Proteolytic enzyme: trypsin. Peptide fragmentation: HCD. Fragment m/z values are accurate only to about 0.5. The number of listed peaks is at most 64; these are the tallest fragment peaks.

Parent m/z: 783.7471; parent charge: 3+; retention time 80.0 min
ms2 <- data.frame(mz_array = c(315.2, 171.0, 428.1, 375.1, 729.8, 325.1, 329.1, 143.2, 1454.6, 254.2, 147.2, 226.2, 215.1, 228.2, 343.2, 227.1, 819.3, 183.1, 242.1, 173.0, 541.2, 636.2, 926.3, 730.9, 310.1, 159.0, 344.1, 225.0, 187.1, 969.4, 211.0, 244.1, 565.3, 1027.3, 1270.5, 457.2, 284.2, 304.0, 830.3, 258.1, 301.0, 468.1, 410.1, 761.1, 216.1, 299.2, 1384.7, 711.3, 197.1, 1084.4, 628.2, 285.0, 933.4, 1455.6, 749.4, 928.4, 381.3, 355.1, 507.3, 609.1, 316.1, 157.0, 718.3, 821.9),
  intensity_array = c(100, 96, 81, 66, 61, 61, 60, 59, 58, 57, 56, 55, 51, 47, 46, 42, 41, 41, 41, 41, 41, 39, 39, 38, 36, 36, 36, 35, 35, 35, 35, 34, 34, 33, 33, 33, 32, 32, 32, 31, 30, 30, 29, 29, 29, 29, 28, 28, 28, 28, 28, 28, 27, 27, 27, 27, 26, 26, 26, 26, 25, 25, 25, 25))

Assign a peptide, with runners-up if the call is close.
AVATVGPISVAIDAGHASFQFYK
Estimated probability: 99%

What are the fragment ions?
147.2 y(1); 171.0 b(2); 242.1 b(3); 310.1 y(2); 325.1 b(4)-H2O; 343.2 b(4); 355.1 b(8)++; 410.1 y(6)++; 457.2 y(3); 636.2 y(11)++; 819.3 y(6); 926.3 y(17)++; 1027.3 y(8); 1084.4 y(9); 1270.5 y(11); 1454.6 y(13); 1455.6 y(13) isotope